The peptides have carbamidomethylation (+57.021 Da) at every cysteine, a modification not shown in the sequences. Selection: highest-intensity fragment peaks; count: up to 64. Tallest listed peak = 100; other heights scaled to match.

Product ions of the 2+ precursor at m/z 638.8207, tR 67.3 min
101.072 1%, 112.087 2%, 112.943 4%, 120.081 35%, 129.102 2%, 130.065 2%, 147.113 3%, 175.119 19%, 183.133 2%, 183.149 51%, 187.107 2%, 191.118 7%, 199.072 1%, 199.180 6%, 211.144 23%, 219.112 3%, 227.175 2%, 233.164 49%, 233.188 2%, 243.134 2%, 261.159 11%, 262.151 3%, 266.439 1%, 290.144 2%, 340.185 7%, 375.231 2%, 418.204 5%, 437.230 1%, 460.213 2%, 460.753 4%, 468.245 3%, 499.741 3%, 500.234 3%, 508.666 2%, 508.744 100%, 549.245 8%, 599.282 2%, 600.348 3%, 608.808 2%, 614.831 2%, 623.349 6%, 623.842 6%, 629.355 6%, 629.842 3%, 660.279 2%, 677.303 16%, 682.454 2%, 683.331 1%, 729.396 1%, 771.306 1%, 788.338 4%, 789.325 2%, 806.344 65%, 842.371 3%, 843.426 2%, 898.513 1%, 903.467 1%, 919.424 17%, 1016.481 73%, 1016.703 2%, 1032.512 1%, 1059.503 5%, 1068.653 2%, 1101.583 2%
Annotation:
| m/z | ion |
|---|---|
| 508.744 | y8 2+ |
| 1016.481 | y8 |
| 806.344 | y6 |
| 183.149 | internal IP-CO |
| 233.164 | a2 |
| 120.081 | imm F |
| 211.144 | internal IP |
| 175.119 | y1 |
| 919.424 | y7 |
| 677.303 | y5 |
| 261.159 | b2 |
| 549.245 | y4 |
| 340.185 | internal PIE |
| 418.204 | y3 |
| 788.338 | y6-H2O |
| 468.245 | internal PIEQ |
| 499.741 | y8-H2O 2+ |
| 500.234 | y8-NH3 2+ |
| 660.279 | y5-NH3 |
| 789.325 | y6-NH3 |
| 599.282 | internal PIEQM |
| 243.134 | internal IE |
| 112.087 | imm R-NH3 |
| 290.144 | y2 |
| 460.213 | y7 2+ |
| 101.072 | imm Q |
Leading candidate: FIPIEQMQDR - 0.99
Calculated mass: 1275.6282 Da
Error: -1.0 ppm
Cleavages seen: 8 of 9
Stretches of unproven order: F1-I2

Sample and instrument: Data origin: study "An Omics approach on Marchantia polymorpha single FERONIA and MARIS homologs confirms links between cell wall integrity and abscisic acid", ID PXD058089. Origin (species): Marchantia polymorpha. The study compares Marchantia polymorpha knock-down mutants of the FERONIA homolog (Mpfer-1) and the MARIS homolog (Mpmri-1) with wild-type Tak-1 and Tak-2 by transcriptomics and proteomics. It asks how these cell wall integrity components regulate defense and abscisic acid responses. Conditions of this sample: run type: fraction series; material: thallus with rhizoids; pooled conditions: Tak-1, Tak-2, Mpfer-1, Mpmri-1; extract: strong cation exchange fractionation; fraction: SCX fraction 7. The peptides result from digestion with trypsin. Instrument used: Q Exactive Plus. Fragmentation used: HCD.